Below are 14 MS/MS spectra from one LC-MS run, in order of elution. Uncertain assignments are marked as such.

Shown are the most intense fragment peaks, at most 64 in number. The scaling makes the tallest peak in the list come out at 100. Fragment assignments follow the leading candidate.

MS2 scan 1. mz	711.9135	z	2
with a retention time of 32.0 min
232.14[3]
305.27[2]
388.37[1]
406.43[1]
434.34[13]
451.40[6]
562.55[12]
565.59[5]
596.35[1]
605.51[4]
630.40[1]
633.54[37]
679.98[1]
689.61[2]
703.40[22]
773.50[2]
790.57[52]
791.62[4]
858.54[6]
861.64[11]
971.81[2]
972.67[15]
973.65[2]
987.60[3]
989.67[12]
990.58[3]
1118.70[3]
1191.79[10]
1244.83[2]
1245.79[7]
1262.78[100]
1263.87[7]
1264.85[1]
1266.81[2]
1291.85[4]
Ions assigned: 451.40 [y1]; 565.59 [y2]; 790.57 [y4]; 861.64 [y5]; 989.67 [y6]; 434.34 [b1]; 562.55 [b2]; 633.54 [b3]; 858.54 [b5]; 773.50 [y4-NH3]; 406.43 [a1]; 605.51 [a3]; 972.67 [b6 or y6-NH3]; 791.62 [y4 iso1]; 990.58 [y6 iso1]
Best candidate: [+304.2071]-EQAPQNK[+304.2071]
How sure: confident, 98%
Calculated mass: 1421.8124 Da; Precursor error: +0.1 ppm; Measured neutral mass: 1421.812 Da

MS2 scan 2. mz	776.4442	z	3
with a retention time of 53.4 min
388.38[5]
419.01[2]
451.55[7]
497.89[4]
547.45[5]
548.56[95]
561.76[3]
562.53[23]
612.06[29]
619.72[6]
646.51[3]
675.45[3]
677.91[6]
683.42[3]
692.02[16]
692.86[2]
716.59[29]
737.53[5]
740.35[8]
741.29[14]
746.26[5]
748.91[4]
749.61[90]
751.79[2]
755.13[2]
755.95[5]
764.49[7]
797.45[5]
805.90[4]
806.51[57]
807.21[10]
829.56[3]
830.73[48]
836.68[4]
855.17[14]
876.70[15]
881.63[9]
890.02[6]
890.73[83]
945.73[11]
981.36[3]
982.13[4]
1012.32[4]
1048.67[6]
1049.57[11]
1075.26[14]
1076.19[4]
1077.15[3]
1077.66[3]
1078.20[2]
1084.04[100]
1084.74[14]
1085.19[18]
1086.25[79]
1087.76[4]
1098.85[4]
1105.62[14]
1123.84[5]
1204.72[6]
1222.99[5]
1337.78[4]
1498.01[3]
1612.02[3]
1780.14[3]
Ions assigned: 451.55 [y1]; 548.56 [y2]; 619.72 [y3]; 716.59 [y4]; 830.73 [y6]; 945.73 [y7]; 1105.62 [y8]; 1204.72 [y9]; 836.68 [b2]; 419.01 [b2²⁺]; 1123.84 [b5]; 562.53 [b5²⁺]; 1222.99 [b6]; 612.06 [b6²⁺]; 692.02 [b7²⁺]; 1498.01 [b8]; 749.61 [b8²⁺]; 1612.02 [b10]; 806.51 [b10²⁺]; 855.17 [b11²⁺]; 1780.14 [b12]; 890.73 [b12²⁺]; 876.70 [b3-NH3]; 741.29 [b8-NH3²⁺]; 881.63 [b12-H2O²⁺]
Best candidate: [+304.2071]-K[+304.2071]VGTEVC[+57.0215]N[+0.9840]GGPAPK[+304.2071]
How sure: confident, 99%
Calculated mass: 2326.3137 Da; Precursor error: -1.2 ppm; Measured neutral mass: 2326.311 Da

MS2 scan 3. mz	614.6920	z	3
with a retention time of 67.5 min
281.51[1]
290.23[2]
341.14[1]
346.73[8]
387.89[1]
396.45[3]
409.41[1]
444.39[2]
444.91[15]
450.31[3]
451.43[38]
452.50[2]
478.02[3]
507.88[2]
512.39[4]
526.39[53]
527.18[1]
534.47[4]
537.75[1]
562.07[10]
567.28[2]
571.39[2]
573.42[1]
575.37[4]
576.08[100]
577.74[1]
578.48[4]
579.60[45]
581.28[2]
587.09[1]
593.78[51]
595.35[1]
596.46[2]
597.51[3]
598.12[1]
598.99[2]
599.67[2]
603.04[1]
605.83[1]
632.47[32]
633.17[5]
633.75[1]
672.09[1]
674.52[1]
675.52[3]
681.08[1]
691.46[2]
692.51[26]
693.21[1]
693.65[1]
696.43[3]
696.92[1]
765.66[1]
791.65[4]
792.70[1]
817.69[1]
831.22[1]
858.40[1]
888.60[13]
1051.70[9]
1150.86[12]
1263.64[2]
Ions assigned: 451.43 [y1]; 579.60 [y2]; 692.51 [y3]; 791.65 [y4]; 396.45 [y4²⁺]; 478.02 [y5²⁺]; 534.47 [b2]; 888.60 [b6]; 444.91 [b6²⁺]; 1051.70 [b7]; 526.39 [b7²⁺]; 1150.86 [b8]; 576.08 [b8²⁺]; 632.47 [b9²⁺]; 696.43 [b10²⁺]; 675.52 [y3-NH3]; 597.51 [y8-H2O²⁺]; 452.50 [y1 iso1]; 792.70 [y4 iso1]
Best candidate: [+304.2071]-TQPGEAYVIQK[+304.2071]
How sure: confident, 99%
Calculated mass: 1841.0544 Da; Precursor error: -0.1 ppm; Measured neutral mass: 1841.054 Da

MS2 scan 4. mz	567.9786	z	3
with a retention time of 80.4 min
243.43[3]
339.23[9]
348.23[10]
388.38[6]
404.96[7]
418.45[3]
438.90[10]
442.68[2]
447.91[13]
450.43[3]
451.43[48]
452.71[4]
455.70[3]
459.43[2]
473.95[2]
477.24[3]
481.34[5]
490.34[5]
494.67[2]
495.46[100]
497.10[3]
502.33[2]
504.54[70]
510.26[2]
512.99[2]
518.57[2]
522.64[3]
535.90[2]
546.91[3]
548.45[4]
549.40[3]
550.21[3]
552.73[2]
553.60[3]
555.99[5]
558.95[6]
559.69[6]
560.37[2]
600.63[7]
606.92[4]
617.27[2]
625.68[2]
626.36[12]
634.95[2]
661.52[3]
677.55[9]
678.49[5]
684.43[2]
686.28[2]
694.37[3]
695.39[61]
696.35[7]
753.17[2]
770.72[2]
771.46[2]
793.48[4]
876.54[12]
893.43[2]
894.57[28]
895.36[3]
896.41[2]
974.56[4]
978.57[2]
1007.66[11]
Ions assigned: 451.43 [y1]; 695.39 [y3]; 348.23 [y3²⁺]; 404.96 [y4²⁺]; 418.45 [b1]; 793.48 [b4]; 894.57 [b5]; 447.91 [b5²⁺]; 1007.66 [b6]; 504.54 [b6²⁺]; 626.36 [b8²⁺]; 548.45 [y2-H2O]; 677.55 [y3-H2O]; 876.54 [b5-H2O]; 438.90 [b5-H2O²⁺]; 495.46 [b6-H2O²⁺]; 696.35 [y3 iso1]
Best candidate: [+304.2071]-IMEDTIEDK[+304.2071]
How sure: confident, 99%
Calculated mass: 1700.9152 Da; Precursor error: -0.7 ppm; Measured neutral mass: 1700.914 Da

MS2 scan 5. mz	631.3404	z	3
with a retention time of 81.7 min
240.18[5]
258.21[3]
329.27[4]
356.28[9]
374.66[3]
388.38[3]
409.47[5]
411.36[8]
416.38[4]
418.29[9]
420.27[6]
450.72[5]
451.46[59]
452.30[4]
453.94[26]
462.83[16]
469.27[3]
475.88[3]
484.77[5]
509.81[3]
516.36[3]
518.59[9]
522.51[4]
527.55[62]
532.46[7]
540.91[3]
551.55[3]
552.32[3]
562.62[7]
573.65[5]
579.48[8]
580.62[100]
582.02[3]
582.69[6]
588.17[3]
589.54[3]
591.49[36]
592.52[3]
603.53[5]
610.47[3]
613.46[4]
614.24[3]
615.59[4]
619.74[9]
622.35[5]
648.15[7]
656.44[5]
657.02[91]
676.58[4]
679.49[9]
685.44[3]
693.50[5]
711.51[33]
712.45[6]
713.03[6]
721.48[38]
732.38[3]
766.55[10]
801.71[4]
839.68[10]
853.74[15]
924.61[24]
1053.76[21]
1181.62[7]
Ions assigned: 451.46 [y1]; 580.62 [y2]; 711.51 [y3]; 356.28 [y3²⁺]; 839.68 [y4]; 484.77 [y5²⁺]; 532.46 [b2]; 679.49 [b3]; 766.55 [b4]; 853.74 [b5]; 924.61 [b6]; 462.83 [b6²⁺]; 1053.76 [b7]; 527.55 [b7²⁺]; 1181.62 [b8]; 591.49 [b8²⁺]; 657.02 [b9²⁺]; 721.48 [b10²⁺]; 693.50 [y3-H2O]; 453.94 [b6-H2O²⁺]; 518.59 [b7-H2O²⁺]; 418.29 [b1 or b5-H2O²⁺]; 452.30 [y1 iso1]; 712.45 [y3 iso1]
Best candidate: [+304.2071]-LNFSSAEQMEK[+304.2071]
How sure: confident, 99%
Calculated mass: 1891.0006 Da; Precursor error: -0.7 ppm; Measured neutral mass: 1890.999 Da

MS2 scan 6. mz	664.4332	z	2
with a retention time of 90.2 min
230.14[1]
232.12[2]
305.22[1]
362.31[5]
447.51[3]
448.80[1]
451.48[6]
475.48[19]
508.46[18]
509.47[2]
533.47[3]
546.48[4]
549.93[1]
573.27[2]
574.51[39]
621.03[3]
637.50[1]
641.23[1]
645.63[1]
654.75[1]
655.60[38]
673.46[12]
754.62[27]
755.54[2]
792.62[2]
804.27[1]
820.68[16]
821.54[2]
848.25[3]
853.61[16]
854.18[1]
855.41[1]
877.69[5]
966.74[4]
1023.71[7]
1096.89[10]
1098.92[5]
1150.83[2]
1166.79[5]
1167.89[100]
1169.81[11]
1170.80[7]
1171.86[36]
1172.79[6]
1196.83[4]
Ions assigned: 451.48 [y1]; 508.46 [y2]; 754.62 [y4]; 853.61 [y5]; 966.74 [y6]; 362.31 [b1]; 475.48 [b2]; 574.51 [b3]; 673.46 [b4]; 820.68 [b5]; 877.69 [b6]; 637.50 [y3-H2O]; 447.51 [a2]; 546.48 [a3]; 792.62 [a5]; 509.47 [y2 iso1]; 755.54 [y4 iso1]; 821.54 [b5 iso1]
Best candidate: [+304.2071]-GLVVFGK[+304.2071]
How sure: confident, 99%
Calculated mass: 1326.8521 Da; Precursor error: -0.2 ppm; Measured neutral mass: 1326.852 Da

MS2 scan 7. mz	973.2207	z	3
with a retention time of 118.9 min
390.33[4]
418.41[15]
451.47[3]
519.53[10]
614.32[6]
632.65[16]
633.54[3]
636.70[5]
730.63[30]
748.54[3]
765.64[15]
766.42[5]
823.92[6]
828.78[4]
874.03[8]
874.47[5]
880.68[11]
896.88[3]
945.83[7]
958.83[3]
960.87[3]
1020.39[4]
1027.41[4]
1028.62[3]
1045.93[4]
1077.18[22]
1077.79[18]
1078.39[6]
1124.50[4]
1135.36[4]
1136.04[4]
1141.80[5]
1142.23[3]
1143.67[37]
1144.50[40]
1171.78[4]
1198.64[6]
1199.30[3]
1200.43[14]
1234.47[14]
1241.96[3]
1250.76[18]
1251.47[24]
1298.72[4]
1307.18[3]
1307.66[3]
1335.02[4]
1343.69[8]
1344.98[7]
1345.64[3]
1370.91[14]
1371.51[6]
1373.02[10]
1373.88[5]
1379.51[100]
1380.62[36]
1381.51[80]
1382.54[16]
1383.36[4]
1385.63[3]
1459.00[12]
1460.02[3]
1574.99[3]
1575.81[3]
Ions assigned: 451.47 [y1]; 636.70 [y3]; 765.64 [y4]; 880.68 [y5]; 1574.99 [y8]; 874.03 [y10²⁺]; 1045.93 [y13²⁺]; 1143.67 [y15²⁺]; 1200.43 [y16²⁺]; 1250.76 [y17²⁺]; 418.41 [b1]; 519.53 [b2]; 632.65 [b3]; 828.78 [b5]; 1171.78 [b8]; 1459.00 [b11]; 1077.18 [b14²⁺]; 1141.80 [b15²⁺]; 1234.47 [b17²⁺]; 748.54 [y4-NH3]; 1241.96 [y17-H2O²⁺]; 633.54 [b3 iso1]; 1575.81 [y8 iso1]
Best candidate: [+304.2071]-ITLPVD[-18.0106]FVTADK[+304.2071]FDENAK[+304.2071]
How sure: probable, 85%
Calculated mass: 2916.6418 Da; Precursor error: -0.5 ppm; Measured neutral mass: 2916.640 Da

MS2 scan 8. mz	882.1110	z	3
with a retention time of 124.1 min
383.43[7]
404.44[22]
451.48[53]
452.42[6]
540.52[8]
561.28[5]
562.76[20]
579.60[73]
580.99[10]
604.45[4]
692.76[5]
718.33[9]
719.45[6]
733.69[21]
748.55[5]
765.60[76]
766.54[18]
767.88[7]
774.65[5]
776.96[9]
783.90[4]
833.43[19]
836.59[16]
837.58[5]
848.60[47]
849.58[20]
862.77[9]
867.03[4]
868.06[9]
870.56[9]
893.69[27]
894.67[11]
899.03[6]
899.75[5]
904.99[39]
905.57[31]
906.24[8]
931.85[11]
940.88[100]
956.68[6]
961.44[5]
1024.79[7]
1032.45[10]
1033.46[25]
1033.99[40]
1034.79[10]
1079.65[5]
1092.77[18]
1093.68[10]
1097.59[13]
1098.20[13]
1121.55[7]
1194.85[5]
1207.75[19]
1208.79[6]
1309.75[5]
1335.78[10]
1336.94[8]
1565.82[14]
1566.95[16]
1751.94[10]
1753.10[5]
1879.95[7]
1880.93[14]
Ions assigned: 451.48 [y1]; 579.60 [y2]; 765.60 [y3]; 383.43 [y3²⁺]; 836.59 [y4]; 893.69 [y5]; 1079.65 [y6]; 540.52 [y6²⁺]; 1194.85 [y7]; 1309.75 [y8]; 776.96 [y10²⁺]; 899.03 [y12²⁺]; 956.68 [y13²⁺]; 404.44 [b1]; 733.69 [b4]; 848.60 [b5]; 1092.77 [b7]; 1207.75 [b8]; 1335.78 [b9]; 1565.82 [b11]; 1751.94 [b12]; 904.99 [b13²⁺]; 1879.95 [b14]; 940.88 [b14²⁺]; 1033.46 [b15²⁺]; 1097.59 [b16²⁺]; 748.55 [y3-NH3]; 774.65 [b11-H2O²⁺]; 931.85 [b14-H2O²⁺]; 1024.79 [b15-H2O²⁺]; 452.42 [y1 iso1]; 766.54 [y3 iso1]; 837.58 [y4 iso1]; 849.58 [b5 iso1]; 894.67 [y5 iso1]; 1093.68 [b7 iso1]; 1208.79 [b8 iso1]; 1336.94 [b9 iso1]; 1566.95 [b11 iso1]; 1753.10 [b12 iso1]
Best candidate: [+304.2071]-VSIEDPFDQDDWGAWQK[+304.2071]
How sure: confident, 99%
Calculated mass: 2643.3102 Da; Precursor error: +0.4 ppm; Measured neutral mass: 2643.311 Da

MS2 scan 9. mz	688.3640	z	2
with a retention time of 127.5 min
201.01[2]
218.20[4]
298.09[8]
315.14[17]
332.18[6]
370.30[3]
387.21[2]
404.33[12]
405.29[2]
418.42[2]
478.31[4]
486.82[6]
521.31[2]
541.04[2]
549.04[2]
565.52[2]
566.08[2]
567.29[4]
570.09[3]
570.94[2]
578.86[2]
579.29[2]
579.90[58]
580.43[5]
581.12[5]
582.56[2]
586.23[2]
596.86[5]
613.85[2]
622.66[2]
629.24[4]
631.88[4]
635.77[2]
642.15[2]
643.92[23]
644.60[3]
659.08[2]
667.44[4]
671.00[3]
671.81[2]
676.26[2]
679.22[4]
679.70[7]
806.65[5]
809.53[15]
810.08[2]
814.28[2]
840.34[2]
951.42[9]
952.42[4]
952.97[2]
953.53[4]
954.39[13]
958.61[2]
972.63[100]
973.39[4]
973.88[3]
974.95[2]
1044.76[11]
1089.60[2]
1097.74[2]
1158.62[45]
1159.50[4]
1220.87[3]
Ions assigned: 218.20 [y2]; 404.33 [y3]; 567.29 [y4]; 418.42 [b1]; 809.53 [b4]; 972.63 [b5]; 1158.62 [b6]; 405.29 [y3 iso1]; 1159.50 [b6 iso1]
Best candidate: [+304.2071]-LYDLYWQA
How sure: confident, 99%
Calculated mass: 1374.7144 Da; Precursor error: -0.7 ppm; Measured neutral mass: 1374.713 Da

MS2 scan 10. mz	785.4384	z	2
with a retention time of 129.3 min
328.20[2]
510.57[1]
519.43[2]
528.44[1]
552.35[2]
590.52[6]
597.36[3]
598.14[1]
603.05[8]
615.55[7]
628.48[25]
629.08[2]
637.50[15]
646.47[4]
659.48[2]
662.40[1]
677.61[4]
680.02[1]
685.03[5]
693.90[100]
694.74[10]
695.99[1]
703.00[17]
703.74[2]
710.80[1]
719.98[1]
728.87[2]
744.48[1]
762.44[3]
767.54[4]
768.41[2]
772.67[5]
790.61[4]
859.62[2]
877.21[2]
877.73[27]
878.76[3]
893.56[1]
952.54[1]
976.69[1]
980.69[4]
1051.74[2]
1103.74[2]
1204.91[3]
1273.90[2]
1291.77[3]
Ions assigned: 980.69 [y9]; 1051.74 [y10]; 590.52 [b3]; 677.61 [b4]; 790.61 [b5]; 877.73 [b6]; 1103.74 [b8]; 1204.91 [b9]; 1291.77 [b10]; 762.44 [y7-H2O]; 772.67 [b5-H2O]; 859.62 [b6-H2O]; 878.76 [b6 iso1]
Best candidate: [+304.2071]-TLASLSPETSLF
How sure: confident, 99%
Calculated mass: 1568.8622 Da; Precursor error: +0.0 ppm; Measured neutral mass: 1568.862 Da

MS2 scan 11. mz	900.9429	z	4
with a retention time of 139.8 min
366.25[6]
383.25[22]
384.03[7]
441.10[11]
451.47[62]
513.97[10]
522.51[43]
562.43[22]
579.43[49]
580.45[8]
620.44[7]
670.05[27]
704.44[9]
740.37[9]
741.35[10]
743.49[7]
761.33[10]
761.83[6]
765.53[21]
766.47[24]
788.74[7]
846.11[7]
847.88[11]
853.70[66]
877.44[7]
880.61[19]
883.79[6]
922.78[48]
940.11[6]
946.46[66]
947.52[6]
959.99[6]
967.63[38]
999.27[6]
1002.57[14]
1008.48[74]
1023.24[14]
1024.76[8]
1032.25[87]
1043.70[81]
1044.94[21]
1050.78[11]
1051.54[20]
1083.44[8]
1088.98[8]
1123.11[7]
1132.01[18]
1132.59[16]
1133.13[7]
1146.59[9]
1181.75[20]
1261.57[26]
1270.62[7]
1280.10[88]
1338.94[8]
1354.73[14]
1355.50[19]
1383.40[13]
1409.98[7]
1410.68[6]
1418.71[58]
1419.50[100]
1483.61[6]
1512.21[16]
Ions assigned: 451.47 [y1]; 579.43 [y2]; 765.53 [y3]; 383.25 [y3²⁺]; 967.63 [y13²⁺]; 1032.25 [y14²⁺]; 1088.98 [y15²⁺]; 1132.01 [y16²⁺]; 1181.75 [y17²⁺]; 1280.10 [y19²⁺]; 766.47 [b4]; 880.61 [b5]; 1043.70 [b6]; 522.51 [b6²⁺]; 1338.94 [b9]; 670.05 [b9²⁺]; 1146.59 [b17²⁺]; 1261.57 [b19²⁺]; 1354.73 [b20²⁺]; 1383.40 [b21²⁺]; 562.43 [y2-NH3]; 1023.24 [y14-H2O²⁺]; 1123.11 [y16-H2O²⁺]; 1270.62 [y19-H2O²⁺]; 580.45 [y2 iso1]
Best candidate: [+304.2071]-SFVQNYPVVSIEDPFDQDDWGAWQK[+304.2071], carrying a sodium ion in place of a proton (+21.982 Da) at an undetermined site
How sure: possible, 40%
Measured neutral mass: 3599.742 Da

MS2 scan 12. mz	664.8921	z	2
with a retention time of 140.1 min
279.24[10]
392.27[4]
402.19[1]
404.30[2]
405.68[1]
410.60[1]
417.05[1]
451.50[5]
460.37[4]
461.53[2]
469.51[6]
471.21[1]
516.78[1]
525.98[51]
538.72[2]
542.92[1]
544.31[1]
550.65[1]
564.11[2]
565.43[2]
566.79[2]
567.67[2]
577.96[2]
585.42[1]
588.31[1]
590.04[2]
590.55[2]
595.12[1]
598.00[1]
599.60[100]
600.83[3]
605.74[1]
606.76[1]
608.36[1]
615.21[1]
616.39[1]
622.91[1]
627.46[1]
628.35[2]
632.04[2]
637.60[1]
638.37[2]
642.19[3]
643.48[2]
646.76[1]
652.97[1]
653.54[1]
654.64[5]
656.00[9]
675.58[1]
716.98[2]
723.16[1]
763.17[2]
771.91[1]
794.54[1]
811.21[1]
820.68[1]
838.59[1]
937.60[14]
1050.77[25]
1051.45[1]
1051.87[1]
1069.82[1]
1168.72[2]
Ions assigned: 279.24 [y2]; 392.27 [y3]; 404.30 [b1]; 937.60 [b6]; 1050.77 [b7]; 656.00 [precursor-H2O²⁺]
Best candidate: [+304.2071]-VYSPSVLFL
How sure: confident, 99%
Calculated mass: 1327.7712 Da; Precursor error: -1.2 ppm; Measured neutral mass: 1327.770 Da

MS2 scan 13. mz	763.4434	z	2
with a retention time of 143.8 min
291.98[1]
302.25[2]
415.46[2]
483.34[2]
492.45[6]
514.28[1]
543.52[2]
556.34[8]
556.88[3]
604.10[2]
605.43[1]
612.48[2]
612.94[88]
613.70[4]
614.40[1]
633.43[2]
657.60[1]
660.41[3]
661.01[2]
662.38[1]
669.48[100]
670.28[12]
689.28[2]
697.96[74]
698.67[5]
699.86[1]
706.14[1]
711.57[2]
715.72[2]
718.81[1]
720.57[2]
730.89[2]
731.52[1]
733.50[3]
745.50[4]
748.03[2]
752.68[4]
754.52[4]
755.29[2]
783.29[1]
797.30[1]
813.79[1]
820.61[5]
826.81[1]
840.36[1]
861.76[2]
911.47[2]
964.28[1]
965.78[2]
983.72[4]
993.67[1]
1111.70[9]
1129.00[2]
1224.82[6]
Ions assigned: 415.46 [y4]; 733.50 [b4]; 820.61 [b5]; 983.72 [b6]; 1111.70 [b7]; 1224.82 [b8]; 754.52 [precursor-H2O²⁺]
Best candidate: [+304.2071]-VESLSYQLLGL
How sure: probable, 90%
Calculated mass: 1524.8724 Da; Precursor error: -0.1 ppm; Measured neutral mass: 1524.872 Da

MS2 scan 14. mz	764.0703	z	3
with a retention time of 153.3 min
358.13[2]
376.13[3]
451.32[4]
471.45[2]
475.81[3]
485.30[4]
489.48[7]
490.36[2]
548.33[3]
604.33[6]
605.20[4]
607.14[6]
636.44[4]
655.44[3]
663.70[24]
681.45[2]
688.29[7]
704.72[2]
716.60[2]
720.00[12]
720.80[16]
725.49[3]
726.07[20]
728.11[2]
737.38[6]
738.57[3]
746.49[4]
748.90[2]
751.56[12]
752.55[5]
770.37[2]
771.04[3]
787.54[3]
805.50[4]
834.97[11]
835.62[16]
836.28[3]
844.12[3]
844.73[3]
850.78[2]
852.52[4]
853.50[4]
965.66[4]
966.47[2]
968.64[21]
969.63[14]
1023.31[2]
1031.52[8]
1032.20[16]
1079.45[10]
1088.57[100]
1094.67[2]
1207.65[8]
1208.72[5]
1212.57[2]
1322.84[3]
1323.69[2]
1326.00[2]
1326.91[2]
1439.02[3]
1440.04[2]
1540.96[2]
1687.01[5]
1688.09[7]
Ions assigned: 604.33 [y5]; 751.56 [y6]; 852.52 [y7]; 965.66 [y8]; 1322.84 [y11]; 805.50 [b5]; 968.64 [b6]; 607.14 [b8²⁺]; 1326.00 [b9]; 663.70 [b9²⁺]; 1439.02 [b10]; 720.00 [b10²⁺]; 1687.01 [b12]; 844.12 [b12²⁺]; 1088.57 [b16²⁺]; 787.54 [b5-H2O]; 834.97 [b12-H2O²⁺]; 1079.45 [b16-H2O²⁺]; 752.55 [y6 iso1]; 966.47 [y8 iso1]; 969.63 [b6 iso1]; 1323.69 [y11 iso1]; 1326.91 [b9 iso1]; 1440.04 [b10 iso1]
Best candidate: [+304.2071]-LGDNTYPFLLTFPDYLP
How sure: probable, 90%
Calculated mass: 2289.1894 Da; Precursor error: -0.1 ppm; Measured neutral mass: 2289.189 Da

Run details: The biological material was derived from Mus musculus. Digested with trypsin. Fragmentation by CID; spectra measured on Orbitrap Eclipse. The fragment scans are low resolution (about ±0.5 m/z).